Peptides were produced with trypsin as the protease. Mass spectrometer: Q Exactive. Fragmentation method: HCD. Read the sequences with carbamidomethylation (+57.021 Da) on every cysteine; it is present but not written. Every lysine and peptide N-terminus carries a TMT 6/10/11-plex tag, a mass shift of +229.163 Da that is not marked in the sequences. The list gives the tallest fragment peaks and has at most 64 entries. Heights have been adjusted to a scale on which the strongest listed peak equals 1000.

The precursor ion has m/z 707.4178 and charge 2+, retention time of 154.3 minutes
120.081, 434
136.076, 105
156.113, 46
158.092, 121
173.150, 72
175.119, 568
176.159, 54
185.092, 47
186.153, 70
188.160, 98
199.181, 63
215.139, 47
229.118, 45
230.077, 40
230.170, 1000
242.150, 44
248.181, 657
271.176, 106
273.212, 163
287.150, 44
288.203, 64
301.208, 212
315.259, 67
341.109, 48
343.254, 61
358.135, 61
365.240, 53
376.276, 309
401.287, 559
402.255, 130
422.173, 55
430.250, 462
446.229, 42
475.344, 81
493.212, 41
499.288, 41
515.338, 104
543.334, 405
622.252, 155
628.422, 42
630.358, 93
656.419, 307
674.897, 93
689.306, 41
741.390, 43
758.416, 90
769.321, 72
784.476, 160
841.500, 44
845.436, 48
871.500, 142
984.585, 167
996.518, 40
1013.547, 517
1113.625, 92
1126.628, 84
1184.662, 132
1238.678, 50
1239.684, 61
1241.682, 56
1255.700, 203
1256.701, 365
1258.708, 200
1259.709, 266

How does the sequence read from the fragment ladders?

Taking the precursor at m/z 707.4178 with its charge of 2+, we get a neutral mass of 1412.821 Da.

Reading the y ions from the C-terminus, with water plus a proton (19.018) as the start:
y1 175.119: +156.101 = R
y2 288.203: +113.084 = L/I
y3 401.287: +113.084 = L/I
y? 630.358: +229.071 = a gap consistent with D + N
y? 758.416: +128.058 = Q
y? 871.500: +113.084 = L/I
y? 984.585: +113.085 = L/I
y? 1113.625: +129.040 = E
Last y ion to MH+: 300.20 = A with the terminal +229.16

b series, reading in from the N-terminus, initial value a proton (1.007):
b1 301.208: +300.201 = A with the terminal +229.16
b2 430.250: +129.042 = E
b3 543.334: +113.084 = L/I
b4 656.419: +113.085 = L/I
b5 784.476: +128.057 = Q
b6 841.500: +57.024 = G
b8 1013.547: +172.047 = a gap consistent with D + G
b9 1126.628: +113.081 = L/I
MH+ - H2O - last b ion: 269.19 = a gap consistent with L/I + R

Sequence with mass gaps: AELLQG<gap 172.047>LLR. L = Leu or Ile.

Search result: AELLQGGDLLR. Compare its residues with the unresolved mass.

GD accounts for the 172.047 gap (calc. 172.048).
Peptide mass: 1412.819 Da (calculated).

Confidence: secure, 99%
Marked peaks: 158.09 (y1-NH3), 175.12 (y1), 229.12 (DL internal), 230.08 (GGD internal), 230.17 (whole tag), 242.15 (LQ internal), 271.18 (y2-NH3), 273.21 (a1), 288.20 (y2), 301.21 (b1), 358.14 (QGGD internal), 401.29 (y3), 402.26 (a2), 430.25 (b2), 499.29 (y4-NH3), 515.34 (a3), 543.33 (b3), 628.42 (a4), 630.36 (y6), 656.42 (b4), 741.39 (y7-NH3), 758.42 (y7), 784.48 (b5), 841.50 (b6), 871.50 (y8), 984.59 (y9), 996.52 (b8-NH3), 1013.55 (b8), 1113.63 (y10), 1126.63 (b9)